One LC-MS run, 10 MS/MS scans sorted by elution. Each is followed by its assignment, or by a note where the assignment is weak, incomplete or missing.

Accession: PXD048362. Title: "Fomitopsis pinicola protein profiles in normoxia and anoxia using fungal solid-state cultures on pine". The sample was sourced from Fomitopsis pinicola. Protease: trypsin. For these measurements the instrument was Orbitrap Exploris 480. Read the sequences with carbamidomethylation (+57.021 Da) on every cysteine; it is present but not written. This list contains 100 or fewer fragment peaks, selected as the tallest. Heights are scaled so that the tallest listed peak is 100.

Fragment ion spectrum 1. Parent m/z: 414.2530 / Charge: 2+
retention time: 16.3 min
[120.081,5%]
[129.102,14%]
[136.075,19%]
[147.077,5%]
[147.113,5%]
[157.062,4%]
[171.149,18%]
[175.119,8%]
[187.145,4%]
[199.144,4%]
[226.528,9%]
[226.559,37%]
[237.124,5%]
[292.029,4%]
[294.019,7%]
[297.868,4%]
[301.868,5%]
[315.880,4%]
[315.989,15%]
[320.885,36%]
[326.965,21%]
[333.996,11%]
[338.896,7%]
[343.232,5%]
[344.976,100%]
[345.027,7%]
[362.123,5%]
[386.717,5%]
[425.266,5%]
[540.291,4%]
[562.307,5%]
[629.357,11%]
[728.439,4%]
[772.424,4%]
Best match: VVATNPVK
Confidence: 90%
Theoretical neutral mass: 826.4913 Da
Peak annotations: 147.113 -> y1; 343.232 -> y3; 629.357 -> y6; 728.439 -> y7; 199.144 -> b2; 129.102 -> y1-H2O; 171.149 -> a2

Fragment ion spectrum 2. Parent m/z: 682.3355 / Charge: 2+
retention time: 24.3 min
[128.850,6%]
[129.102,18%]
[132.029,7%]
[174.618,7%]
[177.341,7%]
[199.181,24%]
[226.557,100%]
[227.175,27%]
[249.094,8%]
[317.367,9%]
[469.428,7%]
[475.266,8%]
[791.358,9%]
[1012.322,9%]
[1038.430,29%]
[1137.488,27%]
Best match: LLVSCSNDQTAR
Confidence: 90%
Theoretical neutral mass: 1362.6562 Da; Protein: Nuclear distribution protein PAC1 (PAC1, S8G1B5)
Peak annotations: 475.266 -> y4; 791.358 -> y7; 1038.430 -> y9; 1137.488 -> y10; 227.175 -> b2; 199.181 -> a2

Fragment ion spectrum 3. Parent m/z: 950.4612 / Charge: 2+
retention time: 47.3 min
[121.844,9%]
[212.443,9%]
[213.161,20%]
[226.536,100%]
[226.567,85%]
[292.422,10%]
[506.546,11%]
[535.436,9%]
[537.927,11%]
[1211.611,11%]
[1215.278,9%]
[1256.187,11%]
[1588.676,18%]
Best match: VLVCCGPGNQGGDGLVAAR
Confidence: 60%
Peak annotations: 1211.611 -> y13; 1588.676 -> y16; 213.161 -> b2

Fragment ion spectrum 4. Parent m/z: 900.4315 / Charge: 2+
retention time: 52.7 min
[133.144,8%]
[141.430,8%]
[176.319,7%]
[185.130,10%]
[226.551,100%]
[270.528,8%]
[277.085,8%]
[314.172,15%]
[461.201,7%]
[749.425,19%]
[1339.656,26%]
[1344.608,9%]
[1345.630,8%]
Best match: LAEM(+15.99)PADSGYPAYLGTK
Confidence: 90%
Theoretical neutral mass: 1798.8448 Da
Peak annotations: 749.425 -> y7; 1339.656 -> y13; 185.130 -> b2; 314.172 -> b3; 461.201 -> b4

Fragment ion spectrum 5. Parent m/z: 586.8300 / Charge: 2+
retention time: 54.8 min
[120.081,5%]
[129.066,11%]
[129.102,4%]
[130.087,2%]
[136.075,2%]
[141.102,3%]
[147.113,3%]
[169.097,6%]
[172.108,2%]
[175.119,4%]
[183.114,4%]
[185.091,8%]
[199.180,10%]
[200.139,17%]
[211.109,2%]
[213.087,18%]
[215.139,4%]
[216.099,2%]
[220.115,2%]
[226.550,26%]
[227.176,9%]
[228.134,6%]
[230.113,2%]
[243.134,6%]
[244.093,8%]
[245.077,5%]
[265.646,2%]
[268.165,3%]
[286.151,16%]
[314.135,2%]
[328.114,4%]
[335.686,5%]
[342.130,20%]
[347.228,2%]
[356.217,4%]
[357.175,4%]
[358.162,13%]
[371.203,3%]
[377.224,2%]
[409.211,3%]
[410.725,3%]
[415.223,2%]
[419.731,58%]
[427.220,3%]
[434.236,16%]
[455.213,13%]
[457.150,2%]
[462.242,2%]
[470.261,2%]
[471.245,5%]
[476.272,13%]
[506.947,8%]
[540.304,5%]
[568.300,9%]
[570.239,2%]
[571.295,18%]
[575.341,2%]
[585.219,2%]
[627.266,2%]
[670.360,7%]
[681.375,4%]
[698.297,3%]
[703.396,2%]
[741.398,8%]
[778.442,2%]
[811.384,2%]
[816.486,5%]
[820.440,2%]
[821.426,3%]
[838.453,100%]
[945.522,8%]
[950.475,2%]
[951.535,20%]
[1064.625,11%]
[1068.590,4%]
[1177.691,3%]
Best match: NLELQVESIK
Confidence: 90%
Theoretical neutral mass: 1171.6449 Da
Peak annotations: 147.113 -> y1; 347.228 -> y3; 476.272 -> y4; 575.341 -> y5; 703.396 -> y6; 816.486 -> y7; 945.522 -> y8; 228.134 -> b2; 357.175 -> b3; 470.261 -> b4; 129.102 -> y1-H2O; 130.087 -> y1-NH3; 211.109 -> b2-NH3; 200.139 -> a2

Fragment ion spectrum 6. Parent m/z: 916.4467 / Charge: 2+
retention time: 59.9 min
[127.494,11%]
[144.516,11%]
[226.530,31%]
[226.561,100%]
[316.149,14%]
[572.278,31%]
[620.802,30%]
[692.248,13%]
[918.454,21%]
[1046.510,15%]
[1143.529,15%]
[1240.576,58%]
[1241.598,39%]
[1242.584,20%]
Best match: LSDYLPPPYPNEEAAR
Confidence: 90%
Theoretical neutral mass: 1830.8788 Da; Protein: quinol--cytochrome-c reductase (FOMPIDRAFT_1023471, S8ECF8)
Peak annotations: 1143.529 -> y10; 572.278 -> y10++; 1240.576 -> y11; 620.802 -> y11++; 316.149 -> b3; 1046.510 -> b9

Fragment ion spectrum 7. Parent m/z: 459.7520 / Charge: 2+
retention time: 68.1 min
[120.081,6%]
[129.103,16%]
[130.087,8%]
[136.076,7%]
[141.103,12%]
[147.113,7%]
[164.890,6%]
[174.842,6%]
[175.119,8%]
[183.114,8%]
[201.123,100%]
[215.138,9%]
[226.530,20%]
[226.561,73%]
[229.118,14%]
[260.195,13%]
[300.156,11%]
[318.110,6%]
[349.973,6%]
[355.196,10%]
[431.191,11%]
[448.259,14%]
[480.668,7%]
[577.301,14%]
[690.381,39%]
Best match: DILEGMIK
Confidence: 99%
Theoretical neutral mass: 917.4892 Da
Peak annotations: 147.113 -> y1; 260.195 -> y2; 448.259 -> y4; 577.301 -> y5; 690.381 -> y6; 229.118 -> b2; 129.103 -> y1-H2O; 130.087 -> y1-NH3; 201.123 -> a2; 300.156 -> internal LEG; 318.110 -> internal EGM

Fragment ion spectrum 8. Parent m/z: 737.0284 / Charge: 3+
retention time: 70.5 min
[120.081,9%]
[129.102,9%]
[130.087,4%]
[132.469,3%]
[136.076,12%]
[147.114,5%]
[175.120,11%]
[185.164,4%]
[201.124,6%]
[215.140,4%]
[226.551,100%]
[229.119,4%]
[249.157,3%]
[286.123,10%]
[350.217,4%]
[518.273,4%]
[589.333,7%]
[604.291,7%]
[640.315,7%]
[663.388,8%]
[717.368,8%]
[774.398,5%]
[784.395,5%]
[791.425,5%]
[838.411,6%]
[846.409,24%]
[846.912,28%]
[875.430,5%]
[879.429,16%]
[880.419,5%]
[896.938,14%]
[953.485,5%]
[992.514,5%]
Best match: ATMLTPSLDYDIFTHDGRR
Confidence: 90%
Theoretical neutral mass: 2208.0634 Da; Protein: beta-glucosidase (FOMPIDRAFT_80649, S8DU32)
Peak annotations: 175.120 -> y1; 640.315 -> y5; 846.409 -> y14++; 896.938 -> y15++; 953.485 -> y16++; 518.273 -> b5; 286.123 -> b3-H2O; 120.081 -> immonium F; 136.076 -> immonium Y; 846.912 -> y14++ 13C

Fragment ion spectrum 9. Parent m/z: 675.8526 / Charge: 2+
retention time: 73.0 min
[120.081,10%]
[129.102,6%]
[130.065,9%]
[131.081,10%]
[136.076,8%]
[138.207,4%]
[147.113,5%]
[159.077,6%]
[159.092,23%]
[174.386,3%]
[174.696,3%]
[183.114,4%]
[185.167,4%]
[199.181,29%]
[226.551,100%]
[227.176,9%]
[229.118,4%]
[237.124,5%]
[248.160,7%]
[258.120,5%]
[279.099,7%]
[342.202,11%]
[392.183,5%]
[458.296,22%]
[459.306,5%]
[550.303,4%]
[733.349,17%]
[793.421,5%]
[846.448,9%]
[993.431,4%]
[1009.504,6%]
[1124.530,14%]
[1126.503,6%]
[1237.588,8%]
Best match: ILDYICDPLTK
Confidence: 99%
Theoretical neutral mass: 1349.6901 Da; Protein: AP complex subunit beta (DAEQUDRAFT_731803, A0A165M031)
Peak annotations: 147.113 -> y1; 248.160 -> y2; 458.296 -> y4; 733.349 -> y6; 846.448 -> y7; 1009.504 -> y8; 1124.530 -> y9; 227.176 -> b2; 342.202 -> b3; 129.102 -> y1-H2O; 199.181 -> a2; 392.183 -> internal LDY; 136.076 -> immonium Y

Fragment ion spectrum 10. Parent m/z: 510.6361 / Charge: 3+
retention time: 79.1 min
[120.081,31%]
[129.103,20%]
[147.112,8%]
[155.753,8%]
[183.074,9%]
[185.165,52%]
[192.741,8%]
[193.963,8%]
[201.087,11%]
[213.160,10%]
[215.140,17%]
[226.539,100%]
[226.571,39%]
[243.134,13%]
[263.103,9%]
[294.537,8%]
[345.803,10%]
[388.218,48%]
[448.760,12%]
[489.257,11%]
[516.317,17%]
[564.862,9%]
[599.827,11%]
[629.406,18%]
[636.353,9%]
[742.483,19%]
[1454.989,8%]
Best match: VLEAFDLLLKPGSK
Confidence: 90%
Theoretical neutral mass: 1528.8865 Da; Protein: NAD-binding protein (FOMPIDRAFT_55339, S8DT73)
Peak annotations: 147.112 -> y1; 388.218 -> y4; 516.317 -> y5; 629.406 -> y6; 742.483 -> y7; 213.160 -> b2; 129.103 -> y1-H2O; 185.165 -> a2; 120.081 -> immonium F